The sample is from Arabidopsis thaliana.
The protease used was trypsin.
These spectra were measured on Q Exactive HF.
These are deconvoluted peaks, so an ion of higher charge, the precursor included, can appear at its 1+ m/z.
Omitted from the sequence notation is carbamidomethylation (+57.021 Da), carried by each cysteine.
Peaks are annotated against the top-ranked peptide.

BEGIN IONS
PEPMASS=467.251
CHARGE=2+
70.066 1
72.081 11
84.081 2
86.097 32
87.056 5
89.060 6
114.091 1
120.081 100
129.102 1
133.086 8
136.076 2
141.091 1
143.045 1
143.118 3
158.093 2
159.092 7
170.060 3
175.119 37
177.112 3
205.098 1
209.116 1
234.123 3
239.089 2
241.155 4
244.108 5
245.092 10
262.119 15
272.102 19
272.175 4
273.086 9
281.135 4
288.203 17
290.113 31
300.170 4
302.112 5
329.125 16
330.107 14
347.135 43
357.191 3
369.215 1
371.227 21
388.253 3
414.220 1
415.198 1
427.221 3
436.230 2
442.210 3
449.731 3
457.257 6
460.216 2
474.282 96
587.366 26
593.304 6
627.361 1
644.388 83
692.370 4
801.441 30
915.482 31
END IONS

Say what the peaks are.
  175.119 y1
  288.203 y2
  474.282 y3
  587.366 y4
  644.388 y5
  143.045 b1
  290.113 b2
  347.135 b3
  460.216 b4
  158.093 y1-NH3
  457.257 y3-NH3
  627.361 y5-NH3
  272.102 b2-H2O
  273.086 b2-NH3
  329.125 b3-H2O
  330.107 b3-NH3
  442.210 b4-H2O
  262.119 a2
  205.098 FG internal
  272.175 IW-CO internal
  300.170 IW internal
  357.191 GIW internal
  86.097 imm L/I
  87.056 imm N
  120.081 imm F
  159.092 imm W

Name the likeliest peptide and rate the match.
[Formyl]-NFGIWLR
Confidence: 0.85
Alternative assignments: something unlisted 0.15

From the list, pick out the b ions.
b1, b2, b3 and b4.

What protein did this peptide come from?
Large ribosomal subunit protein eL20y (RPL18AB, P51418), residues 76 to 82; number of other genes with the same peptide: 5.

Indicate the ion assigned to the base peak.
m/z 120.081 is imm F: the immonium ion of phenylalanine.

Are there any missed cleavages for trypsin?
There are none.